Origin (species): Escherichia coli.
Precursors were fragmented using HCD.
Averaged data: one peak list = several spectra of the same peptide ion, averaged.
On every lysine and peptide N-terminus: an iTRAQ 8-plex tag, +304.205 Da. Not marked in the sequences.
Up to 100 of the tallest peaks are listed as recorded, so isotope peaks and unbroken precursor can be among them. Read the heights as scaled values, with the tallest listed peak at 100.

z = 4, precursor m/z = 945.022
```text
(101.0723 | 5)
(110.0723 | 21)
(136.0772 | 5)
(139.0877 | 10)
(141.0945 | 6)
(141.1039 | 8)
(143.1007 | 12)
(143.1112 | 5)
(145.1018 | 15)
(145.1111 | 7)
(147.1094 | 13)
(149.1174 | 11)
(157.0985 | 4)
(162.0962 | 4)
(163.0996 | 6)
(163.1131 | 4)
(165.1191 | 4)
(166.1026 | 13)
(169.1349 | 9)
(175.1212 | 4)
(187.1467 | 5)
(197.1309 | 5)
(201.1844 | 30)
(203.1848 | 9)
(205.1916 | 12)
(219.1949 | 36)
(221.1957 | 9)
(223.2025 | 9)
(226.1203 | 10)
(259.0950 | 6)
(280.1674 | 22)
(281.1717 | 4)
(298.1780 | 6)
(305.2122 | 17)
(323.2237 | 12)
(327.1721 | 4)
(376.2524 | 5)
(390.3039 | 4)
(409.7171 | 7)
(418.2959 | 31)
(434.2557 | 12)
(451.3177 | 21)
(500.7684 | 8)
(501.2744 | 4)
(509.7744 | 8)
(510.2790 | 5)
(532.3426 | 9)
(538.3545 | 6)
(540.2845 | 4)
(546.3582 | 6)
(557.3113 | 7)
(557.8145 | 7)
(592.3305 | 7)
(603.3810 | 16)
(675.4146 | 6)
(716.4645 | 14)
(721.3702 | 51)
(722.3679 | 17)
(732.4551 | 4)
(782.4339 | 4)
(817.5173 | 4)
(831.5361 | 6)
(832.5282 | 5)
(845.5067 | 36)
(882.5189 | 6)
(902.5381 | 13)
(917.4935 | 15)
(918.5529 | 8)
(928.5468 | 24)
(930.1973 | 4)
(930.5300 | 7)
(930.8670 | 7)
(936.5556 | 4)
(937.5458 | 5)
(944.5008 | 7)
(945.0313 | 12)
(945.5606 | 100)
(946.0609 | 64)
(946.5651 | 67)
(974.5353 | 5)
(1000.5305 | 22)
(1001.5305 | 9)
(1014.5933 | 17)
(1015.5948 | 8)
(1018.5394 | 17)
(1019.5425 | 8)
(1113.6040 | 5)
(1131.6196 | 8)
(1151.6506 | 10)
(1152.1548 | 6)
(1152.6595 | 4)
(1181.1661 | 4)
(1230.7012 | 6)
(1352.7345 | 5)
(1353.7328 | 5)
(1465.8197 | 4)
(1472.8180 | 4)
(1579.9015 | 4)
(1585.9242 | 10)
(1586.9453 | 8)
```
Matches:
1) ESAEPVTIVSTGPQTNVALLLNSHPELHSK (confident, 99%)
Backbone bonds with an ion: 14 of 29
Source protein: Pyrimidine-specific ribonucleoside hydrolase RihA (rihA, P41409)
Taxon: Escherichia coli
Stretches of unproven order: S2-A3, P5-V6, S10-L20, N22-S23, P25-L27
Fragment assignments: 101.0723 imm. Q, 110.0723 imm. H, 280.1674 int(PVT-H2O), 281.1717 int(PVT-H2O) isotope, 298.1780 int(PVT), 305.2122 tag ion, 327.1721 int(PQT), 434.2557 b1+, 451.3177 y1+, 538.3545 y2+, 540.2845 int(PQTNV), 592.3305 b3+, 675.4146 y3+, 721.3702 b4+, 722.3679 b4+ isotope, 917.4935 b6+, 945.0313 precursor++++, 1000.5305 b7-H2O+, 1001.5305 b7-H2O+ isotope, 1014.5933 y6+, 1015.5948 y6+ isotope, 1018.5394 b7+, 1019.5425 b7+ isotope, 1113.6040 b8-H2O+, 1131.6196 b8+, 1151.6506 y7+, 1152.6595 y7+ isotope, 1230.7012 b9+, 1352.7345 y9+, 1353.7328 y9+ isotope, 1465.8197 y10+